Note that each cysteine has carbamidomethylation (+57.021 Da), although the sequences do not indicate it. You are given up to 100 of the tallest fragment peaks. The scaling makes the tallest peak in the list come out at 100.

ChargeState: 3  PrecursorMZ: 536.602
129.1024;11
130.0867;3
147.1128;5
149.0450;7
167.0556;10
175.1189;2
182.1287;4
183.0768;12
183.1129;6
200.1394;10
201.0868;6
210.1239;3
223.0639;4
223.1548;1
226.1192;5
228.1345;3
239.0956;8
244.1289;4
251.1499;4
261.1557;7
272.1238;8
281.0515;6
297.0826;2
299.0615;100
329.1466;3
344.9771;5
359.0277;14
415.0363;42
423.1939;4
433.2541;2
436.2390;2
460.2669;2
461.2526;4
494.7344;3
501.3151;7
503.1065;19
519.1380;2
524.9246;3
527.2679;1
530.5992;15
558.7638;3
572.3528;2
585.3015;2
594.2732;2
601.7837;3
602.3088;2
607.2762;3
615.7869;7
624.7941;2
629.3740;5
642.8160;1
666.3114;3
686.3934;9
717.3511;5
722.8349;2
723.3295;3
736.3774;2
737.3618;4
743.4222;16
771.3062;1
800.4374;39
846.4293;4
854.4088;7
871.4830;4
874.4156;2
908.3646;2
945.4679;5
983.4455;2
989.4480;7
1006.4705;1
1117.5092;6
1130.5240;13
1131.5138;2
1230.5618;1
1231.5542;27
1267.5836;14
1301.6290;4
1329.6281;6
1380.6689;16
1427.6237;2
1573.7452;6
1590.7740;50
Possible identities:
#1 QVLHFEHDQNVNK (confidence 99%)
PTMs: none; Monoisotopic mass: 1606.7852 Da; Explained intensity: 30%; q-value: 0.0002; Taxon: Trichoplusia ni; Residues whose order the peaks leave open: Q1-V2, Q9-N10
Annotated peaks: 147.1128 = y1, 261.1557 = y2, 717.3511 = y6, 854.4088 = y7, 983.4455 = y8, 1130.5240 = y9, 1267.5836 = y10, 1380.6689 = y11, 228.1345 = b2, 1006.4705 = b8, 624.7941 = b10^2, 129.1024 = y1-H2O, 130.0867 = y1-NH3, 244.1289 = y2-NH3, 585.3015 = y5-NH3, 210.1239 = b2-H2O, 460.2669 = b4-H2O, 461.2526 = b4-NH3, 736.3774 = b6-H2O, 737.3618 = b6-NH3, 874.4156 = b7-NH3, 989.4480 = b8-NH3, 494.7344 = b8-H2O^2, 1117.5092 = b9-NH3, 558.7638 = b9-H2O^2, 1230.5618 = b10-H2O, 1231.5542 = b10-NH3, 615.7869 = b10-H2O^2, 1329.6281 = b11-H2O, 722.8349 = b12-NH3^2, 200.1394 = a2, 530.5992 = precursor-H2O^3

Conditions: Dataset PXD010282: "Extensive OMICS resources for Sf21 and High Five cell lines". Organisms in this study: Spodoptera frugiperda and Trichoplusia ni. The sample: strain: High Five; material: cells; extract: tryptic peptides, high pH reversed-phase prefractionated; method: MaxQuant Andromeda peak list, HCD FTMS. Proteolysis was carried out with trypsin. Note that fragments of known charge are reported as if singly charged.